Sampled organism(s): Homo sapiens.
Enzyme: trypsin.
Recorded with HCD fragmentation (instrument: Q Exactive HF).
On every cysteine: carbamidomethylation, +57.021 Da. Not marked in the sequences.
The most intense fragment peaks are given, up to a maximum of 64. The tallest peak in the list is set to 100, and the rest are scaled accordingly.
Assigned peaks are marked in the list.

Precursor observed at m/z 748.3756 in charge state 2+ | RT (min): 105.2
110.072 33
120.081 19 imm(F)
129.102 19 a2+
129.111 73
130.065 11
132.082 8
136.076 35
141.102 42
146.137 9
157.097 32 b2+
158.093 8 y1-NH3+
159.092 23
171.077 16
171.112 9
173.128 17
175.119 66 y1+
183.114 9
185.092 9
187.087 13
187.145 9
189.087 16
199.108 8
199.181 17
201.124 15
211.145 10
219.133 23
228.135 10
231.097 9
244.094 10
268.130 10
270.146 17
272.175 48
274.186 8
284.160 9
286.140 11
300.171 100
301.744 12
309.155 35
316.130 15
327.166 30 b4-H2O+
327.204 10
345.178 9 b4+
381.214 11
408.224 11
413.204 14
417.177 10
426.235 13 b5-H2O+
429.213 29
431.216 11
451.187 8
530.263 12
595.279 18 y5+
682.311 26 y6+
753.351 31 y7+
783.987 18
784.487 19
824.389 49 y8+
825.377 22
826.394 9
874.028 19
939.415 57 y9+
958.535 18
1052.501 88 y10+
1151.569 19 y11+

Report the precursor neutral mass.
It is 1494.737 Da, since (m/z − 1.00728) × 2 gives that value.

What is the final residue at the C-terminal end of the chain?
That is arginine (R).

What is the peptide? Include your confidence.
  GVSTVIDAASGTFDR (prob. 0.99)